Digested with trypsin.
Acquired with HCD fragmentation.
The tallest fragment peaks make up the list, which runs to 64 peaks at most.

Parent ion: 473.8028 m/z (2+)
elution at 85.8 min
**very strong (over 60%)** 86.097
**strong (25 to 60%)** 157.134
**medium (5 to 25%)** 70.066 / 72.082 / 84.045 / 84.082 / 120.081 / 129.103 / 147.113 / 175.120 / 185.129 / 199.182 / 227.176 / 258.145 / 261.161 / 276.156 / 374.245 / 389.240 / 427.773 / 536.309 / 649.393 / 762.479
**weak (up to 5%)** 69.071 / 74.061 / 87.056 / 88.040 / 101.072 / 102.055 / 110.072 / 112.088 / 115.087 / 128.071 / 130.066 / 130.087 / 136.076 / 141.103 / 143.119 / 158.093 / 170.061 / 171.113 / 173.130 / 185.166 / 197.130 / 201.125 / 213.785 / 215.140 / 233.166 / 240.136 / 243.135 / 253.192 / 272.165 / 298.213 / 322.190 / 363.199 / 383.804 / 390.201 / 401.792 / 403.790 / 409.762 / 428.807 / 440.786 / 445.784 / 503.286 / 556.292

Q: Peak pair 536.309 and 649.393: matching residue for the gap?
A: The residue matching the gap of 113.084 is leucine or isoleucine (L/I), residue mass 113.084.

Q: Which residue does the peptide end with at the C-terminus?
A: K, lysine.

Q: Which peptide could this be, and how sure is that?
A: ALLIFLEK (very high, 99%)

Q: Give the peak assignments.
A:
147.113	y1
276.156	y2
389.240	y3
536.309	y4
649.393	y5
762.479	y6
185.129	b2
298.213	b3
129.103	y1-H2O
130.087	y1-NH3
258.145	y2-H2O
157.134	a2
199.182	internal LL-CO
215.140	internal LE-CO
227.176	internal LL
233.166	internal IF-CO
243.135	internal LE
261.161	internal IF
374.245	internal LIF
390.201	internal FLE
503.286	internal IFLE
84.045	immonium E-H2O
84.082	immonium K-NH3
86.097	immonium L/I
102.055	immonium E
120.081	immonium F

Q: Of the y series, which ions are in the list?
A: y1, y2, y3, y4, y5 and y6.

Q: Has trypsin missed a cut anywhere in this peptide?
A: None.

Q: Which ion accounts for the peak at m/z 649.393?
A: The peak at m/z 649.393 comes from y5, that is, the last 5 residues (IFLEK), charge 1+.